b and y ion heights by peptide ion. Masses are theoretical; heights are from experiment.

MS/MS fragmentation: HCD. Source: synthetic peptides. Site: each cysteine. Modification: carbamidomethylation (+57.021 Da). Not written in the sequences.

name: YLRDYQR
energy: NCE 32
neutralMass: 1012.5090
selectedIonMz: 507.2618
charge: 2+
masses: [175.119, 277.155, 303.178, 369.188, 420.206, 425.730, 433.256, 466.241, 548.283, 581.268, 711.346, 737.369, 839.405]
heights: [87, 21, 6, 16, 2, 15, 16, 100, 91, 61, 29, 2, 77]
ann: ["y1", "b2", "y2", "y5 2+", "b6 2+", "y6 2+", "b3", "y3", "b4", "y4", "b5", "y5", "b6"]

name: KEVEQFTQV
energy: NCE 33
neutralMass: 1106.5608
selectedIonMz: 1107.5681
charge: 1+
masses: [246.145, 258.145, 347.193, 357.213, 614.314, 761.383, 862.430, 990.489]
heights: [23, 39, 20, 42, 68, 100, 58, 44]
ann: ["y2", "b2", "y3", "b3", "b5", "b6", "b7", "b8"]

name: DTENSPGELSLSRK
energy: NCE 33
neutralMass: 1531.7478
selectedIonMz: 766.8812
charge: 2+
masses: [147.113, 217.082, 303.214, 346.124, 390.246, 445.259, 460.167, 493.785, 503.330, 537.301, 547.199, 590.362, 594.323, 644.252, 658.844, 703.446, 709.368, 830.316, 832.489, 889.510, 943.400, 986.563, 1073.595, 1187.638, 1316.680, 1386.650]
heights: [2, 11, 2, 7, 8, 1, 7, 25, 6, 11, 17, 18, 6, 1, 6, 18, 7, 1, 6, 16, 1, 100, 23, 14, 3, 1]
ann: ["y1", "b2", "y2", "b3", "y3", "y8 2+", "b4", "y9 2+", "y4", "y10 2+", "b5", "y5", "y11 2+", "b6", "y12 2+", "y6", "y13 2+", "b8", "y7", "y8", "b9", "y9", "y10", "y11", "y12", "b13"]